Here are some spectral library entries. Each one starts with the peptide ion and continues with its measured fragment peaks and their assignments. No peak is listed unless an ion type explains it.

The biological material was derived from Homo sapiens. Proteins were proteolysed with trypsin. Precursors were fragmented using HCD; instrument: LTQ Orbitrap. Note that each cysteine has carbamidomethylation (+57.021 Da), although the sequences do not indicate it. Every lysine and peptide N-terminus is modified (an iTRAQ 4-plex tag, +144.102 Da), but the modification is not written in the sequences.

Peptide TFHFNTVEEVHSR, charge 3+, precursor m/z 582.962
110.071 100 [Imm-H]
120.081 100 [Imm-F]
145.109 36 [whole tag]
158.092 11 [y1-NH3]
175.119 29 [y1]
218.161 10 [a1]
225.098 5 [int(HS)]
237.134 5 [int(VH)]
245.124 4 [y2-NH3]
246.157 15 [b1]
257.139 12 [int(FH-CO)]
262.119 11 [int(FN)]
262.151 17 [y2]
265.646 14 [b3^2]
285.135 9 [int(FH)]
339.179 17 [b4^2]
382.182 5 [y3-NH3]
393.224 21 [b2]
396.201 29 [b5^2]
399.209 35 [y3]
437.720 39 [b6-H2O^2]
446.725 6 [b6^2]
481.251 6 [y4-NH3]
498.278 45 [y4]
502.289 66 [a3]
512.273 6 [b3-H2O]
530.284 73 [b3]
627.320 39 [y5]
649.361 11 [a4]
677.353 7 [b4]
738.352 10 [y6-H2O]
756.362 59 [y6]
791.393 7 [b5]
855.433 8 [y7]
Confidence: very strong, 99%

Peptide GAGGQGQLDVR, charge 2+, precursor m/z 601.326
112.087 2 [Imm-R-NH3]
129.066 1 [int(AG)]
157.108 5 [y1-H2O]
158.092 13 [y1-NH3]
175.119 54 [y1]
186.087 2 [int(GQ)]
202.135 8 [b1]
245.176 3 [a2]
256.177 5 [y2-H2O]
257.161 20 [y2-NH3]
273.171 5 [b2]
274.187 100 [y2]
307.172 3 [y5-NH3^2]
330.193 7 [b3]
387.214 10 [b4]
389.215 2 [y3]
487.277 5 [a5]
502.298 1 [y4]
515.273 19 [b5]
572.293 6 [b6]
592.320 3 [parent-H2O^2]
592.813 5 [parent-NH3^2]
672.355 3 [a7]
683.328 2 [b7-NH3]
687.380 6 [y6]
700.353 12 [b7]
813.434 4 [b8]
815.435 1 [y7]
872.457 1 [y8]
911.437 2 [b9-NH3]
928.463 21 [b9]
Confidence: very strong, 99%

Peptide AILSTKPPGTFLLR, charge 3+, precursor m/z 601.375
112.086 8 [Imm-R-NH3]
120.081 100 [Imm-F]
145.108 44 [whole tag]
158.092 16 [y1-NH3]
175.119 29 [y1]
216.148 15 [b1]
288.203 11 [y2]
329.231 19 [b2]
402.245 15 [y7^2]
414.321 9 [a3]
442.316 18 [b3]
442.792 31 [b6-H2O^2]
450.768 21 [y8^2]
451.802 46 [b6^2]
511.336 12 [b4-H2O]
595.376 9 [parent-H2O^3]
637.388 8 [y10^2]
680.907 32 [y11^2]
688.421 8 [y6-H2O]
706.429 10 [y6]
737.450 23 [y12^2]
803.477 21 [y7]
900.528 32 [y8]
Confidence: very strong, 99%

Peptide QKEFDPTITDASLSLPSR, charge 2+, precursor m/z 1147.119
112.087 8 [Imm-R-NH3]
120.080 22 [Imm-F]
145.108 22 [whole tag]
157.097 8 [int(PS-CO)]
158.092 12 [y1-NH3]
167.081 13 [int(PS-H2O)]
175.119 44 [y1]
181.097 10 [int(PT-H2O)]
183.149 24 [int(LP-CO)]
185.092 13 [int(PS)]
199.107 8 [int(PT)]
211.144 9 [int(LP)]
245.124 9 [y2-NH3]
273.171 12 [b1]
341.193 11 [y3-H2O]
342.177 25 [y3-NH3]
359.204 100 [y3]
402.248 26 [int(KE)]
455.262 8 [y4-NH3]
472.288 45 [y4]
517.373 40 [a2]
545.369 66 [b2]
559.321 44 [y5]
646.418 35 [a3]
657.390 9 [b3-NH3]
664.347 40 [int(KEFD)]
672.405 24 [y6]
674.412 100 [b3]
732.389 11 [b10^2]
759.433 9 [y7]
821.478 23 [b4]
830.472 96 [y8]
936.508 89 [b5]
Confidence: very strong, 99%

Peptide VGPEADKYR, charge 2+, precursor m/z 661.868
136.075 6 [Imm-Y]
145.109 52 [whole tag]
158.092 7 [y1-NH3]
175.119 17 [y1]
216.182 5 [a1]
338.182 6 [y2]
459.268 22 [int(ADK)]
499.299 7 [a4]
509.287 4 [b4-H2O]
511.772 7 [y7^2]
527.294 19 [b4]
540.287 11 [y8^2]
598.329 7 [b5]
610.379 100 [y3]
652.861 11 [parent-H2O^2]
713.358 42 [b6]
725.402 9 [y4]
796.445 16 [y5]
1022.534 6 [y7]
1079.558 18 [y8]
Confidence: very strong, 99%